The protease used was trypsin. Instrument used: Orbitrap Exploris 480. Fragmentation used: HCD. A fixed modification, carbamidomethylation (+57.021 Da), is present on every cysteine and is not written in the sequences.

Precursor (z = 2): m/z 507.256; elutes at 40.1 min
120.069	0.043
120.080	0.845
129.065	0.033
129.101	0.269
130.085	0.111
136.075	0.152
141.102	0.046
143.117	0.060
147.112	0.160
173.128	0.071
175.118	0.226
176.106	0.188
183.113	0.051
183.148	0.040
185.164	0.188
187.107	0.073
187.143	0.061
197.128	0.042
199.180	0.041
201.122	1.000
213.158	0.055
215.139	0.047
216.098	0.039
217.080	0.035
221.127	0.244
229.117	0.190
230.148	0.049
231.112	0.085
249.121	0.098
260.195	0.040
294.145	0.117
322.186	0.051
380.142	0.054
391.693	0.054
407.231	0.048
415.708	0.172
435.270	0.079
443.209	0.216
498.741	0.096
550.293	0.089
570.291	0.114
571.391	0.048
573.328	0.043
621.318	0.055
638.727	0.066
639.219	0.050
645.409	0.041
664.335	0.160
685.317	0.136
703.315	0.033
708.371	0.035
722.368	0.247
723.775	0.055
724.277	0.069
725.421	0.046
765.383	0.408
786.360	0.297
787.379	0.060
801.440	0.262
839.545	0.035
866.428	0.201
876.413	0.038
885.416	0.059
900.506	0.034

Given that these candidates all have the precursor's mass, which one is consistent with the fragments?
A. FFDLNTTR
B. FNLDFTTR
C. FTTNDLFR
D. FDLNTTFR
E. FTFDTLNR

Answer: C, FTTNDLFR.

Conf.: confident
What each peak is: 120.08 Imm-F, 765.38 y6, 221.13 a2, 175.12 y1, 866.43 y7, 664.34 y5, 249.12 b2, 498.74 parent-17^2+, 550.29 y4, 231.11 b2-18, 435.27 y3, 322.19 y2